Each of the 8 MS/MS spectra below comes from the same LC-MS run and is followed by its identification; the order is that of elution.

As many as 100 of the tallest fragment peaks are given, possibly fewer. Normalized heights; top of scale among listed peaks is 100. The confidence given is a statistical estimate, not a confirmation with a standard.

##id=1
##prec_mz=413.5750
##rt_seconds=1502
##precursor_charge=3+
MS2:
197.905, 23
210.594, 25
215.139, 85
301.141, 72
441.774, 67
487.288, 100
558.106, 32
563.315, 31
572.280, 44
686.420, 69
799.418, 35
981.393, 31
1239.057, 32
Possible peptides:
#1 IEGGPVAKPATAK - fairly confident, 90%
Modifications: none
Bond coverage: 4 of 12
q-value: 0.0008
Protein's organism: Chlorobaculum tepidum
Observed mass: 1237.703 Da
Interpreted peaks: y5+ (487.288) | a2+ (215.139) | y7+ (686.420) | y9++ (441.774) | y12++ (563.315)

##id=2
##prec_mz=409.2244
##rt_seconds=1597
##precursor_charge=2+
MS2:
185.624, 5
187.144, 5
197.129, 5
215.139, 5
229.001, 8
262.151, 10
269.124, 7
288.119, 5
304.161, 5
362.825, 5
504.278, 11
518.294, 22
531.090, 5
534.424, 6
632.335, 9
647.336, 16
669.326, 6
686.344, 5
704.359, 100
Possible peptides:
#1 IGETIER - confident, 99%
Modifications: none
Bond coverage: 4 of 6
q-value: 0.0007
Protein's organism: Chlorobaculum tepidum
Observed mass: 816.434 Da
Interpreted peaks: y6+ (704.359) | y4+ (518.294) | y5+ (647.336) | y6-H2O+ (686.344) | y2+ (304.161) | int(TI) (215.139) | int(GET) (288.119) | int(TI-CO) (187.144) | int(TI-H2O) (197.129)

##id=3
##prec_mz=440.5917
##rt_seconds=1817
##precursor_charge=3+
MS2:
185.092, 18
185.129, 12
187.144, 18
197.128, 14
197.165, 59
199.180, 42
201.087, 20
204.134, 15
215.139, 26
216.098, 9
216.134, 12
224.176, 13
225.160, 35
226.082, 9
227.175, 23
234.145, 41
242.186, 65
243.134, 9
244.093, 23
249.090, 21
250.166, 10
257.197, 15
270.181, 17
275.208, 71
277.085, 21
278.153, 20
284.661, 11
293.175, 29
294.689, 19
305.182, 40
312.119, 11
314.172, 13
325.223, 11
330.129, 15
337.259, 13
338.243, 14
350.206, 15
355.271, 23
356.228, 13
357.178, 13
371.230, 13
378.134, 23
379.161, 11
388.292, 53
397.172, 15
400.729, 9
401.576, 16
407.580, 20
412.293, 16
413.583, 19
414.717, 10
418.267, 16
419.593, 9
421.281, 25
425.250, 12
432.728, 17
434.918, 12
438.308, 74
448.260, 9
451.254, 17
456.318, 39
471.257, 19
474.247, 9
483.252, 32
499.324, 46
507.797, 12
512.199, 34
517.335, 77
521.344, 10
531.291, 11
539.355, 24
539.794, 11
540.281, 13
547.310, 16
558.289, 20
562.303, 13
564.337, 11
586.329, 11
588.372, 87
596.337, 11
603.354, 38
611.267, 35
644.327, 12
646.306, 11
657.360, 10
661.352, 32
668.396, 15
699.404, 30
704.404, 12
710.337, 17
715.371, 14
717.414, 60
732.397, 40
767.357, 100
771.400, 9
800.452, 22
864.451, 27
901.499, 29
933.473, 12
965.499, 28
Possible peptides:
#1 KLLTM[Oxidation]EAELKK - confident, 99%
Modifications: oxidation on M5
Bond coverage: 9 of 10
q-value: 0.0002
Protein's organism: Chlorobaculum tepidum
Observed mass: 1318.753 Da
Interpreted peaks: y5+ (588.372) | y4+ (517.335) | b4-H2O+ (438.308) | y2+ (275.208) | b2+ (242.186) | y6+ (717.414) | y3+ (388.292) | y4-H2O+ (499.324) | int(LL-CO) (199.180) | b6+ (732.397) | b4+ (456.318) | b5+ (603.354) | b2-NH3+ (225.160) | y8++ (483.252) | y6-H2O+ (699.404) | b5-H2O++ (293.175) | y8-CH4SO+ (901.499) | y8+ (965.499) | y7+ (864.451) | int(LT) (215.139) | b5-CH4SO+ (539.355) | int(TM[Oxidation]E) (378.134) | b3+ (355.271) | int(LL) (227.175) | y7-CH4SO+ (800.452) | int(M[Oxidation]E) (277.085) | int(TM[Oxidation]) (249.090) | int(EA) (201.087) | y5++ (294.689) | int(LT-CO) (187.144) | y8-CH4SO++ (451.254) | y7++ (432.728) | b6-CH4SO+ (668.396) | y2-H2O+ (257.197) | int(EAE) (330.129) | y6-H2O++ (350.206) | b3-NH3+ (338.243) | b6-NH3+ (715.371) | int(LT-H2O) (197.128) | int(AEL) (314.172) | int(ELK) (371.230) | b3-H2O+ (337.259) | b2-H2O+ (224.176) | a6+ (704.404) | parent-NH3+++ (434.918) | y9-CH4SO++ (507.797) | y10++ (596.337) | int(EAE-H2O) (312.119) | y9++ (539.794) | y10-CH4SO++ (564.337) | b5-NH3+ (586.329) | y4-H2O++ (250.166) | int(EL) (243.134) | y7-CH4SO++ (400.729) | y8-H2O++ (474.247)
Probably mixed in: KLNDSVNELASK, charge 3, m/z 439.91; its peaks: y2+ (234.145) | y3+ (305.182) | b3+ (356.228) | y4+ (418.267) | b4+ (471.257) | y5+ (547.310) | b5+ (558.289) | b6+ (657.360) | y6+ (661.352) | b7+ (771.400)

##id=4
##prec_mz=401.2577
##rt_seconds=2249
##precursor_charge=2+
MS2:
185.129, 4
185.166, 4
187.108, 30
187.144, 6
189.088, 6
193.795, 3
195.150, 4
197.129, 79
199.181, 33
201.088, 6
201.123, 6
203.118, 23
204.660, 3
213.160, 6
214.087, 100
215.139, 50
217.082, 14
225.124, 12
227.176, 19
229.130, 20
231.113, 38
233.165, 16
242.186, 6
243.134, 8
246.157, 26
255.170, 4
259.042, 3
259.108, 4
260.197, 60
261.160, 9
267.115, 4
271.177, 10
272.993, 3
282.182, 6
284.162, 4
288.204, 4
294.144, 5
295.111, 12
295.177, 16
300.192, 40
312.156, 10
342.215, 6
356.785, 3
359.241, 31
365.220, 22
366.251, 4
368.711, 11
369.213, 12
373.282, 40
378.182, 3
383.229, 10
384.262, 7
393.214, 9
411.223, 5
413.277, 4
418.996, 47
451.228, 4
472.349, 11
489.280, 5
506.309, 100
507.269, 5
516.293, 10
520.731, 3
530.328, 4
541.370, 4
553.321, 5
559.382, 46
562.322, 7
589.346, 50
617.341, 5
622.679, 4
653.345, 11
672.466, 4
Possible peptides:
#1 ELSVIIK - confident, 99%
Modifications: none
Bond coverage: 5 of 6
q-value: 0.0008
Protein's organism: Chlorobaculum tepidum
Observed mass: 800.501 Da
Interpreted peaks: y2+ (260.197) | a2+ (215.139) | y5+ (559.382) | int(LSV) (300.192) | y3+ (373.282) | b2-H2O+ (225.124) | y4+ (472.349) | b3-H2O+ (312.156) | b2+ (243.134) | y2-H2O+ (242.186) | int(LSV-H2O) (282.182) | b4-H2O+ (411.223) | int(LSVI) (413.277) | y6+ (672.466) | y5-H2O+ (541.370)

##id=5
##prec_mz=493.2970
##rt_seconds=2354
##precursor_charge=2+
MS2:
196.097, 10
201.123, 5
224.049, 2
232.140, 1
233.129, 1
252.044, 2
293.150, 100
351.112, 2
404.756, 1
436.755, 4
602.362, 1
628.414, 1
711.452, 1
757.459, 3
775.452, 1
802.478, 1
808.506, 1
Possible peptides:
#1 IPAM[Oxidation]LVIGR - fairly confident, 90%
Modifications: oxidation on M4
Bond coverage: 3 of 8
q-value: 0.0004
Protein's organism: Chlorobaculum tepidum
Observed mass: 984.579 Da
Interpreted peaks: y8++ (436.755) | y7-CH4SO+ (711.452) | y7+ (775.452) | y8-CH4SO++ (404.756) | y8-CH4SO+ (808.506) | y2+ (232.140)

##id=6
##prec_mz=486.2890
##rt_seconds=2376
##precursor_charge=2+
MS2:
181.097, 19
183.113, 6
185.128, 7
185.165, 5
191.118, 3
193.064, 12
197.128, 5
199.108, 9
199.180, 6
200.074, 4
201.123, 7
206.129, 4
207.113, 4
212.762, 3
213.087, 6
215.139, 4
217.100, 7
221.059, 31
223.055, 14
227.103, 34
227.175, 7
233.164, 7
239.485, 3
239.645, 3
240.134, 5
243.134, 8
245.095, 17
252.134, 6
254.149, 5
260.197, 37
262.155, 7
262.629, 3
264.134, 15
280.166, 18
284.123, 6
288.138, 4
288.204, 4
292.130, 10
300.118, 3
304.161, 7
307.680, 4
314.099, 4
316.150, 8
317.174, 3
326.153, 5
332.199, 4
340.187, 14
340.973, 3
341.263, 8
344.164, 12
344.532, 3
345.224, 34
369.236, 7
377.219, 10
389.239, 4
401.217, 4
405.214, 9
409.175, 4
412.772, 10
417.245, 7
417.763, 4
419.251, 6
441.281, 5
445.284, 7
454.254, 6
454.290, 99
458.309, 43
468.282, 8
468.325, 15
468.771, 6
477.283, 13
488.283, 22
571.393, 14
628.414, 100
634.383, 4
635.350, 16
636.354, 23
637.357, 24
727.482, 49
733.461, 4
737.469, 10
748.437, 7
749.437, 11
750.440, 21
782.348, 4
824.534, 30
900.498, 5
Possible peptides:
#1 M[Oxidation]PVGLIGIR - confident, 99%
Modifications: oxidation on M1
Bond coverage: 7 of 8
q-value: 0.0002
Protein's organism: Chlorobaculum tepidum
Observed mass: 970.563 Da
Interpreted peaks: y6+ (628.414) | parent-CH4SO++ (454.290) | y7+ (727.482) | y4+ (458.309) | y3+ (345.224) | y8+ (824.534) | b2-CH4SO+ (181.097) | b3-CH4SO+ (280.166) | b2+ (245.095) | y5+ (571.393) | parent-H2O++ (477.283) | b3+ (344.164) | y8++ (412.772) | a2+ (217.100) | y4-NH3+ (441.281) | b3-H2O+ (326.153) | int(PVG) (254.149) | y2+ (288.204) | b8-CH4SO+ (733.461)

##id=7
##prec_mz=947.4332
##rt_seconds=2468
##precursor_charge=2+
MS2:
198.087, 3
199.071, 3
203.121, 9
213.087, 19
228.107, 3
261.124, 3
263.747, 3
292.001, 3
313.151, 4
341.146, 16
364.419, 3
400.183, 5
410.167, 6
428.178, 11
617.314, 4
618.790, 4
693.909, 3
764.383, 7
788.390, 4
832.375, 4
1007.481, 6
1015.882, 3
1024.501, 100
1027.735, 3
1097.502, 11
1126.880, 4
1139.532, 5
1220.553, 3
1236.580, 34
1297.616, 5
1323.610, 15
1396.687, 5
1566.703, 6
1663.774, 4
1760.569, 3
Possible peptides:
#1 VMPDQSPDPYFQQWR - confident, 99%
Modifications: none
Bond coverage: 8 of 14
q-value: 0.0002
Protein's organism: Chlorobaculum tepidum
Observed mass: 1892.852 Da
Interpreted peaks: y7+ (1024.501) | y9+ (1236.580) | int(PD) (213.087) | int(PDQ) (341.146) | y10+ (1323.610) | int(PDQS) (428.178) | a2+ (203.121) | y5+ (764.383) | y7-NH3+ (1007.481) | y12+ (1566.703) | y8+ (1139.532) | y4+ (617.314) | y9++ (618.790) | int(QSP) (313.151) | y13+ (1663.774) | y13++ (832.375) | int(PY) (261.124)

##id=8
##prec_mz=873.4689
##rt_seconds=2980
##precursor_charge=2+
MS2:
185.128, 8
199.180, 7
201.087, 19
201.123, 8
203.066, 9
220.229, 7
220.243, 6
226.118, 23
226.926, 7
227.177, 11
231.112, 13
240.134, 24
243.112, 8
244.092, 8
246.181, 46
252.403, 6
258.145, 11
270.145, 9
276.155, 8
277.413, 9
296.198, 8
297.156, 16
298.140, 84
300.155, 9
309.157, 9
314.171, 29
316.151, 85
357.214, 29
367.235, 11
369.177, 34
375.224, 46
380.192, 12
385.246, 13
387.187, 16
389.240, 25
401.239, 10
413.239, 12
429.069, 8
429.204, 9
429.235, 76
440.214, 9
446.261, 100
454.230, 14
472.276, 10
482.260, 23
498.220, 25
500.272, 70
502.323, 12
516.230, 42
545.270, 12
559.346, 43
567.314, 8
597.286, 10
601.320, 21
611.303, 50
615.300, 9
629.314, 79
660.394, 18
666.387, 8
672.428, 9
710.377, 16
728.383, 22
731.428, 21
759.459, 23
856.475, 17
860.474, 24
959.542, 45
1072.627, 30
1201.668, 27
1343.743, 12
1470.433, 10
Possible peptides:
#1 FTGPAAEIVEAGTLLEK - confident, 98%
Modifications: none
Bond coverage: 10 of 16
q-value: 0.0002
Protein's organism: Chlorobaculum tepidum
Observed mass: 1744.923 Da
Interpreted peaks: y9+ (959.542) | y10+ (1072.627) | y11+ (1201.668) | y3+ (389.240) | y8+ (860.474) | y7+ (731.428) | y6+ (660.394) | b2-H2O+ (231.112) | y13+ (1343.743) | y4+ (502.323) | b6+ (545.270) | y2-H2O+ (258.145) | y2+ (276.155)

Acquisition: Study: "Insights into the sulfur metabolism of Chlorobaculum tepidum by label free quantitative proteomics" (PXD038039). The sample originates from Chlorobaculum tepidum TLS. Recorded for this sample: material: extracellular sulfur globules; time: 40 hours post incubation. The digest was prepared with trypsin. The spectra were recorded with HCD fragmentation.